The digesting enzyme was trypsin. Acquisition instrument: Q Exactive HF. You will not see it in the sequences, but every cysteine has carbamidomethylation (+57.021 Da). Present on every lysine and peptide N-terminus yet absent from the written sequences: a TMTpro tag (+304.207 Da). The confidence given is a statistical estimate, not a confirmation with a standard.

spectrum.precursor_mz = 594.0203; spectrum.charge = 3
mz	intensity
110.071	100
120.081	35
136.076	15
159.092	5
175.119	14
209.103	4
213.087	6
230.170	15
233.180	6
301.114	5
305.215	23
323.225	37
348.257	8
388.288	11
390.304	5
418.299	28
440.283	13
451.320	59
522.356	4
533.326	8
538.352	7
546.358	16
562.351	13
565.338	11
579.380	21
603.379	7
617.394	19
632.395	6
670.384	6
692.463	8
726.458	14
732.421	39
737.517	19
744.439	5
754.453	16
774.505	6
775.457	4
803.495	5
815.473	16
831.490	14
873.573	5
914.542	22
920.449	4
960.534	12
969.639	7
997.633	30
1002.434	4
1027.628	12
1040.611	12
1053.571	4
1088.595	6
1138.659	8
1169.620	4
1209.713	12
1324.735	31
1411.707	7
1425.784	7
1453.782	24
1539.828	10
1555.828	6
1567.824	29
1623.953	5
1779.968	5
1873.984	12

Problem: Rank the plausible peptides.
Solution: LQGEVEQLQK
Confidence: 0.99

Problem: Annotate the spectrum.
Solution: 451.32 is y1 +K, 579.38 is y2 +Q, 692.46 is y3 +L, 418.30 is b1 +L, 546.36 is b2 +Q, 603.38 is b3 +G, 732.42 is b4 +E, 831.49 is b5 +V, 960.53 is b6 +E, 1088.60 is b7 +Q, 562.35 is y2-NH3, 803.50 is y4-NH3, 390.30 is a1, 305.22 is whole tag

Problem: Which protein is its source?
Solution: Golgin subfamily A member 2 (Golga2, Q62839), residues 465 to 474.

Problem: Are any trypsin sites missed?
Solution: Missed sites: 0.

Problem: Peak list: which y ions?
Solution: y1, y2 and y3.

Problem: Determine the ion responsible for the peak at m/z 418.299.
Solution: What appears at m/z 418.299 is b1, namely the first residue (L), charge 1+.